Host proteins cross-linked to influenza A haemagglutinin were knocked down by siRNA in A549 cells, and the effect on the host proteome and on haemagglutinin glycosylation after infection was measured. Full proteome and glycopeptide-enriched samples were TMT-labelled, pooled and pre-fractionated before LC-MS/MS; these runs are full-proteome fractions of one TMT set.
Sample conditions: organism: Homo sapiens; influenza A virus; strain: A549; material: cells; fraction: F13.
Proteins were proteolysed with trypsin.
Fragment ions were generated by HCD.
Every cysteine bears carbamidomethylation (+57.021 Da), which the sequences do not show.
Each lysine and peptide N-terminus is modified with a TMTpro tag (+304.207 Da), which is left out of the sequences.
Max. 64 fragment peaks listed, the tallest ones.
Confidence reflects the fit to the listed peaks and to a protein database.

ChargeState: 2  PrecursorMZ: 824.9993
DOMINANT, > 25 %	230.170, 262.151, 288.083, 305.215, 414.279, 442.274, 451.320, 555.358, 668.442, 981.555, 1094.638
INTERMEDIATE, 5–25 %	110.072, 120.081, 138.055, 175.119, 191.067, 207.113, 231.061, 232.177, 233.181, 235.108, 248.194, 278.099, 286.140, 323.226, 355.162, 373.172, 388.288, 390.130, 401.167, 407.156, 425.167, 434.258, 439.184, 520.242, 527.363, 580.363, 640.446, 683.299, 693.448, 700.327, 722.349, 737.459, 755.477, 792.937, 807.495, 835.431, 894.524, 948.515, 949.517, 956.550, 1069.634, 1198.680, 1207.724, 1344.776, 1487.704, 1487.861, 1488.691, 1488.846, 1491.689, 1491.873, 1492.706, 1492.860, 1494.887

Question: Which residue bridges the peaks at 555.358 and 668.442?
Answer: The interval measures 113.084 and matches leucine or isoleucine (L/I), residue mass 113.084.

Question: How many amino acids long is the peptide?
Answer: 9 residues in total.

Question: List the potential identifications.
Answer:
1. HIISSNLEK 99%

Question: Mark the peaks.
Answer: 442.27 = b_1+, 555.36 = b_2+, 451.32 = y_1+, 668.44 = b_3+, 414.28 = a_1+, 981.56 = y_6+, 305.22 = tag ion, 1094.64 = y_7+, 580.36 = y_2+, 1207.72 = y_8+, 956.55 = b_6+, 527.36 = a_2+, 1198.68 = b_8+, 894.52 = y_5+, 693.45 = y_3+, 1069.63 = b_7+, 755.48 = b_4+, 807.50 = y_4+, 110.07 = imm(H), 737.46 = b_4-H2O+, 640.45 = a_3+

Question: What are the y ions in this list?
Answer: y1, y2, y3, y4, y5, y6, y7 and y8.

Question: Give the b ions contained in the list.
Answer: b1, b2, b3, b4, b6, b7 and b8.

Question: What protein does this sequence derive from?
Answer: Proteasome activator complex subunit 2 (PSME2, Q9UL46, Homo sapiens), residues 218 to 226.

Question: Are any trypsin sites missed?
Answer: None were missed.